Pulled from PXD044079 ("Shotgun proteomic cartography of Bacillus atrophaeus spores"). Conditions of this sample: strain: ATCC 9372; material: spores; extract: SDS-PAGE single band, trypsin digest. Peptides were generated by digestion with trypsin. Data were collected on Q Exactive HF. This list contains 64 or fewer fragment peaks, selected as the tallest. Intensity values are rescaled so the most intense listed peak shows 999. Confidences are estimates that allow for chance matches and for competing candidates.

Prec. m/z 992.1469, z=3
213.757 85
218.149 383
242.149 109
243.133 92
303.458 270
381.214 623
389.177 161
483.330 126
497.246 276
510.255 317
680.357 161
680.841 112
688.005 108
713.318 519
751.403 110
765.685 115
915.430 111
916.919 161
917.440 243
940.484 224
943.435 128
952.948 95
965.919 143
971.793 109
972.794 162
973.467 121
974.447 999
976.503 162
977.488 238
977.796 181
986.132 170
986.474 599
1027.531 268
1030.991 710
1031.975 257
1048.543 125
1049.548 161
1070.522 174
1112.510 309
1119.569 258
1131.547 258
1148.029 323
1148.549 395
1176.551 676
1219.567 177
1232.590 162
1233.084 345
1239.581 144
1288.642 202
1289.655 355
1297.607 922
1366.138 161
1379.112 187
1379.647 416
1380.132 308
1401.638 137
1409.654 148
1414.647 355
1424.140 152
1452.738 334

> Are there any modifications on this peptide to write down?
No, none.

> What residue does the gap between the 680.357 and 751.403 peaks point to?
A gap of 71.046 fits alanine (A), residue mass 71.037.

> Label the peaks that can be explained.
218.149 -> y2, 381.214 -> y3, 510.255 -> y4, 680.357 -> y6, 751.403 -> y7, 1027.531 -> y9, 1131.547 -> y19 2+, 1239.581 -> y21 2+, 1409.654 -> y24 2+, 497.246 -> b4, 713.318 -> b6, 943.435 -> b8, 916.919 -> b15 2+, 974.447 -> b16 2+, 1030.991 -> b17 2+, 1112.510 -> b18 2+, 1148.029 -> b19 2+, 1176.551 -> b20 2+, 1233.084 -> b21 2+, 1297.607 -> b22 2+, 1414.647 -> b24 2+, 965.919 -> b16-NH3 2+, 915.430 -> a8, 986.132 -> p-H2O 3+, 986.474 -> p-NH3 3+, 242.149 -> internal AGI, 243.133 -> internal IE

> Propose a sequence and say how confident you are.
RPQDTDMVIFRENTEDIYAGIEYAK - 0.99

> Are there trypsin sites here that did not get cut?
The missed-cleavage count is 1, with no cut after R11.

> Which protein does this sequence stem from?
Isocitrate dehydrogenase [NADP] (BATR1942_12350, A0ABM5M049), residues 134 to 158.

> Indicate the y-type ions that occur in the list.
y2, y3, y4, y6, y7, y9, y19, y21 and y24.

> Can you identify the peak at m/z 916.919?
Identity of m/z 916.919: b15 2+ - the first 15 residues (RPQDTDMVIFRENTE), charge 2+.